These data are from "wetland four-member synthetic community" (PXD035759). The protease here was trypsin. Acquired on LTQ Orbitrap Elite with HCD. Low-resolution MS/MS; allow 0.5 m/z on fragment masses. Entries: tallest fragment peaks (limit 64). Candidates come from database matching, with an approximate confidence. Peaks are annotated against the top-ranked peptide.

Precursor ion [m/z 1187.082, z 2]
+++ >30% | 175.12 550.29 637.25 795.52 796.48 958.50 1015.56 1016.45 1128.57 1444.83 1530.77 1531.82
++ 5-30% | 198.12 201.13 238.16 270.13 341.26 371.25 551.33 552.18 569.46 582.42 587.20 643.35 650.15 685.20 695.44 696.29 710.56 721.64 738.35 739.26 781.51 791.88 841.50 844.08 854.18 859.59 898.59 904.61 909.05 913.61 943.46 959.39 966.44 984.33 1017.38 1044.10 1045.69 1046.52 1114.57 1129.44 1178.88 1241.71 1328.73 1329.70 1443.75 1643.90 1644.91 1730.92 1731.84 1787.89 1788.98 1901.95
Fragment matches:
175.12 → y1
270.13 → b3
371.25 → b4
550.29 → y4
551.33 → y4 13C
569.46 → b6-NH3
637.25 → y5
643.35 → b7
738.35 → y6
739.26 → y6 13C
795.52 → y7
796.48 → y7 13C
913.61 → b10-NH3
958.50 → y8
959.39 → y8 13C
1015.56 → y9
1016.45 → y9 13C
1045.69 → b11
1046.52 → b11 13C
1114.57 → b12-H2O
1128.57 → y10
1129.44 → y10 13C
1241.71 → y11
1328.73 → y12
1329.70 → y12 13C
1443.75 → y13
1530.77 → y14
1643.90 → y15
1644.91 → y15 13C
1730.92 → y16
1787.89 → y17
1901.95 → y18
Sequence: IGVTTNGSLSDSLLGYGTSPYDR
Confidence: 0.99
Modified residues: none | Calculated mass: 2372.1496 Da | Source protein: Inositol-1-monophosphatase (Ccel_2471, B8I634) | Location: 142-164 | Species: Ruminiclostridium cellulolyticum